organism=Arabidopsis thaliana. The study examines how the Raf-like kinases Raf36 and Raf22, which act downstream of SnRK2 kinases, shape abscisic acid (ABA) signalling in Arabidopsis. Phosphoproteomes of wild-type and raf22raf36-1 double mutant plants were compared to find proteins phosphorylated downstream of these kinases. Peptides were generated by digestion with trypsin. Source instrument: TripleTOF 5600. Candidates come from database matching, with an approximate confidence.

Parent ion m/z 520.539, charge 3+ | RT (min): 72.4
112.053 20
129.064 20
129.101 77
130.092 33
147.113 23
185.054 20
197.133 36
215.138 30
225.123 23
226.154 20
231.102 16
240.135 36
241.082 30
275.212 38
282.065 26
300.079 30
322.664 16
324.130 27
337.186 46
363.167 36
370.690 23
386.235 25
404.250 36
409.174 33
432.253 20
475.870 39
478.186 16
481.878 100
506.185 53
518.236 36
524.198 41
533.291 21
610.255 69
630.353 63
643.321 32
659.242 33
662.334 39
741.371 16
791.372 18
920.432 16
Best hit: EIS[Phospho]DDEEEEEKK
Confidence: 99%
PTMs: phosphorylation on S3; Calculated monoisotopic mass: 1558.5924 Da; Intensity explained: 38%; Cleavages seen: 9 of 11; Measured neutral mass: 1558.595 Da
Peak annotations:
- 129.10: y1-H2O
- 610.26: y10-H3PO4²⁺
- 662.33: y5
- 275.21: y2
- 404.25: y3
- 518.24: y8²⁺
- 659.24: y10²⁺
- 215.14: a2
- 386.24: y3-H2O
- 147.11: y1
- 225.12: b2-H2O
- 533.29: y4
- 791.37: y6
- 322.66: y5-H2O²⁺
- 920.43: y7